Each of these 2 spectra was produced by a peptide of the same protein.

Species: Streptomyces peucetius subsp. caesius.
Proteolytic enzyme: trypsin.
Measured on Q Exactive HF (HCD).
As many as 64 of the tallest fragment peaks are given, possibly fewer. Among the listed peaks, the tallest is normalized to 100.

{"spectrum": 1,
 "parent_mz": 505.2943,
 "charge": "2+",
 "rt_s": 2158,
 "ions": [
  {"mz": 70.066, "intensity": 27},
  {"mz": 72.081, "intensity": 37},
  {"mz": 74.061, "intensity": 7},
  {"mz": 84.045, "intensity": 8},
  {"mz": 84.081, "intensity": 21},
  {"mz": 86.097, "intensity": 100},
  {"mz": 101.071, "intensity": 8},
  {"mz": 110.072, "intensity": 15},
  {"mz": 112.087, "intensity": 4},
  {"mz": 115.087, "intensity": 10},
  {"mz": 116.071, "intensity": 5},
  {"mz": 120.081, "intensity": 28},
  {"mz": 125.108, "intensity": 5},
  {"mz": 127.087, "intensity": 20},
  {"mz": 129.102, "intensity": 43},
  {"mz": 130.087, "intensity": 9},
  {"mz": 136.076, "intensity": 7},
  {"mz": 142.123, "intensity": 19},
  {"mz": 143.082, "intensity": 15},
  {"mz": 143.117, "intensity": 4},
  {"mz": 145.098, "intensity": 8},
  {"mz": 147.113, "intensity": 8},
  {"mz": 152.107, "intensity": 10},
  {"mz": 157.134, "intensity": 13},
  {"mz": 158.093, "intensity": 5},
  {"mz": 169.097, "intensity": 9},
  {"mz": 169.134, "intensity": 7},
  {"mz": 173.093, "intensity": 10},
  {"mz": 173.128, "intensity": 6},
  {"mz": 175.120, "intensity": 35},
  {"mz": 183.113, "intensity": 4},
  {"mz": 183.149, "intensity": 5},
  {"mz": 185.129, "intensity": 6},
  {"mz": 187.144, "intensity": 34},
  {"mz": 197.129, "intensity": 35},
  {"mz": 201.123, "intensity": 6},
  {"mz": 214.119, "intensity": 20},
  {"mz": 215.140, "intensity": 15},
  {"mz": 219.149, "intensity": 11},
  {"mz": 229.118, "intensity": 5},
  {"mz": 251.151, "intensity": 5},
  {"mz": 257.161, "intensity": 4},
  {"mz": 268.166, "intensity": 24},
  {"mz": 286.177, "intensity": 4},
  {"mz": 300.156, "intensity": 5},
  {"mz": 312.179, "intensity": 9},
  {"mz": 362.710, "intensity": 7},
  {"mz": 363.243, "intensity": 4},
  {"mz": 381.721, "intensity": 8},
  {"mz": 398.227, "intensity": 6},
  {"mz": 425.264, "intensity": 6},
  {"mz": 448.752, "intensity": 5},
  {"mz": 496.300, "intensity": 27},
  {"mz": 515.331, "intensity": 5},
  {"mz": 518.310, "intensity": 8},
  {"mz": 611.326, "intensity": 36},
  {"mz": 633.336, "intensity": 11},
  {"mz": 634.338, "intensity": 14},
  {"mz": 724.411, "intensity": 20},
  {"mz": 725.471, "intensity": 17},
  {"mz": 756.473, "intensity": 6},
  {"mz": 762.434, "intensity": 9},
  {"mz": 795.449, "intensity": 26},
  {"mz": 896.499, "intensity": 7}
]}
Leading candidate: LTALDALHR
Conf.: 0.99
Not ruled out: none
What each peak is: 175.120 -> y1+ | 312.179 -> y2+ | 425.264 -> y3+ | 496.300 -> y4+ | 611.326 -> y5+ | 724.411 -> y6+ | 362.710 -> y6++ | 795.449 -> y7+ | 398.227 -> y7++ | 896.499 -> y8+ | 448.752 -> y8++ | 215.140 -> b2+ | 286.177 -> b3+ | 158.093 -> y1-NH3+ | 197.129 -> b2-H2O+ | 268.166 -> b3-H2O+ | 187.144 -> a2+ | 145.098 -> internal TA-CO | 157.134 -> internal AL-CO | 173.093 -> internal TA | 185.129 -> internal AL | 201.123 -> internal LD-CO | 229.118 -> internal LD | 251.151 -> internal LH | 300.156 -> internal ALD | 74.061 -> immonium T | 86.097 -> immonium L/I | 110.072 -> immonium H | 112.087 -> immonium R-NH3

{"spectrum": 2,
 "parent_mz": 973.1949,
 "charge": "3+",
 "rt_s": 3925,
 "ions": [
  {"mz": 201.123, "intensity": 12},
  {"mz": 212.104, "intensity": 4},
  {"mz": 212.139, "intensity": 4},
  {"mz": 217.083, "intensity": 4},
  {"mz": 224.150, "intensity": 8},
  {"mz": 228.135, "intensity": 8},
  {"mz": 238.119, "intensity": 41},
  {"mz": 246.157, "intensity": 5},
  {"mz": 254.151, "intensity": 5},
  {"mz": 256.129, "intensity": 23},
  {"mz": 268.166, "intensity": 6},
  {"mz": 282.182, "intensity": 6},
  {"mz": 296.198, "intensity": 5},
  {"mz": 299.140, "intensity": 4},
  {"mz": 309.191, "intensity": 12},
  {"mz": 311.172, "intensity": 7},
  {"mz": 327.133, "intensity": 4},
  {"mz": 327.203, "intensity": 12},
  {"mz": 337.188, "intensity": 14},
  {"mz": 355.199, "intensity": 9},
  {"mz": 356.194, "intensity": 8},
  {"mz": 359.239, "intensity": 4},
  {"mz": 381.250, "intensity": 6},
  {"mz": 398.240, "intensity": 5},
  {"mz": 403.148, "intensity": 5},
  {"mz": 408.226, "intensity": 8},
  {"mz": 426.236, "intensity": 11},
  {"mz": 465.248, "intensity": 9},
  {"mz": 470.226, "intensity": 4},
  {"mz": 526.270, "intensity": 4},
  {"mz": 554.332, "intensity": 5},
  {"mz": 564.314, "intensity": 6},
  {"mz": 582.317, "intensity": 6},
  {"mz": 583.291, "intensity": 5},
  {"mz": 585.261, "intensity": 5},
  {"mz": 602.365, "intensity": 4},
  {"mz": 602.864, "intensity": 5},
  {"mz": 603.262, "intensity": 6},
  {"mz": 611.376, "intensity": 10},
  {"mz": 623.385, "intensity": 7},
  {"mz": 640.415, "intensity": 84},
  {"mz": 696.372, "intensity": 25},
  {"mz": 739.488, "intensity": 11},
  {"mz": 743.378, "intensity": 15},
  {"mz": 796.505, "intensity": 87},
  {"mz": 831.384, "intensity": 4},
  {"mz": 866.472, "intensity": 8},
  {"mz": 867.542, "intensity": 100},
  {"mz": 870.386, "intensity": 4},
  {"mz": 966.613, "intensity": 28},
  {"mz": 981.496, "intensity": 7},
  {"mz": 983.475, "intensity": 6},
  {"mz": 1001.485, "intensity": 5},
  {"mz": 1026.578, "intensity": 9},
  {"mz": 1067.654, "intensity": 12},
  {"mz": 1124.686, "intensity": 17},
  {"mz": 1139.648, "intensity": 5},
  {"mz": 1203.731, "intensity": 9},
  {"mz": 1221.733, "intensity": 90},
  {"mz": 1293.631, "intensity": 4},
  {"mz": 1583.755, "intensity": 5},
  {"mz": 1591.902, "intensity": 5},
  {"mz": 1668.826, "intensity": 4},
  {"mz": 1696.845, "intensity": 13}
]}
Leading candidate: SLTDADLDGLKYYAGLPGTVAGVPALIAR
Conf.: 0.99
Not ruled out: none
What each peak is: 246.157 -> y2+ | 359.239 -> y3+ | 640.415 -> y6+ | 739.488 -> y7+ | 796.505 -> y8+ | 867.542 -> y9+ | 966.613 -> y10+ | 1067.654 -> y11+ | 1124.686 -> y12+ | 1221.733 -> y13+ | 611.376 -> y13++ | 201.123 -> b2+ | 603.262 -> b6+ | 831.384 -> b8+ | 1001.485 -> b10+ | 1583.755 -> b15+ | 1696.845 -> b16+ | 623.385 -> y6-NH3+ | 554.332 -> y12-NH3++ | 1203.731 -> y13-H2O+ | 602.365 -> y13-H2O++ | 602.864 -> y13-NH3++ | 470.226 -> b5-H2O+ | 585.261 -> b6-H2O+ | 870.386 -> b9-H2O+ | 983.475 -> b10-H2O+ | 217.083 -> internal TD | 228.135 -> internal VAG | 238.119 -> internal PGT-H2O | 254.151 -> internal GVP | 256.129 -> internal PGT | 268.166 -> internal GLP | 282.182 -> internal PAL | 299.140 -> internal YY-CO | 327.133 -> internal YY | 327.203 -> internal VAGV | 355.199 -> internal PGTV | 381.250 -> internal VPAL | 403.148 -> internal TDAD | 426.236 -> internal PGTVA | 526.270 -> internal KYYA

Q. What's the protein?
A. Aminomethyltransferase (gcvT, A0ABY6IFS1).

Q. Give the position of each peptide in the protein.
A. LTALDALHR (7-15), SLTDADLDGLKYYAGLPGTVAGVPALIAR (161-189).

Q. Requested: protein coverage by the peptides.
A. 38 of 371 amino acid residues (10%).